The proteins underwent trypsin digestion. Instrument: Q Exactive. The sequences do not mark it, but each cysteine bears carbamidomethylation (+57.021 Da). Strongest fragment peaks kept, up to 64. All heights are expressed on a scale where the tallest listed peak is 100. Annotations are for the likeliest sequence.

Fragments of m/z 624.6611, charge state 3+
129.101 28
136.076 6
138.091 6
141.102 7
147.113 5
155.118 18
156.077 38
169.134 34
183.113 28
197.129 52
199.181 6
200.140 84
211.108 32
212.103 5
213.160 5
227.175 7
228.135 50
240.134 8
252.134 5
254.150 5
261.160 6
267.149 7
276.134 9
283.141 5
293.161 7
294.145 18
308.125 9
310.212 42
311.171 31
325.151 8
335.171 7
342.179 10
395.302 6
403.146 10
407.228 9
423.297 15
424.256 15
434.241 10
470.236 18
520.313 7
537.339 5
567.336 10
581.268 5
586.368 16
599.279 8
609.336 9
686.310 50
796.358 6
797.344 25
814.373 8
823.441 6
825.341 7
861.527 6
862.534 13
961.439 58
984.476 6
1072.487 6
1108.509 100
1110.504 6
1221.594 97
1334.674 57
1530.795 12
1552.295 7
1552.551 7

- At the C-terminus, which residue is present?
  H, that is, histidine.

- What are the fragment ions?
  {"y1": 156.08, "int PV-CO": 169.13, "int PV": 197.13, "int IL-CO": 199.18, "a2": 200.14, "b2-NH3": 211.11, "int NP": 212.10, "int VI": 213.16, "int IL": 227.18, "b2": 228.14, "int LF": 261.16, "y2-NH3": 267.15, "int FQ": 276.13, "int PVI": 310.21, "int NPV": 311.17, "b3-NH3": 325.15, "b3": 342.18, "int SEGE": 403.15, "int PVIL": 423.30, "int LNPV": 424.26, "y4": 470.24, "y5-H2O": 581.27, "y5": 599.28, "y6": 686.31, "y7-H2O": 796.36, "y7-NH3": 797.34, "y7": 814.37, "y8": 961.44, "y9": 1108.51, "y10": 1221.59, "y11": 1334.67, "y13": 1530.80}

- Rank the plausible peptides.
  NLNPVILFFQSEGEKH 99%

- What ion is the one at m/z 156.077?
  That's y1 at m/z 156.077, in other words the last residue (H), charge 1+.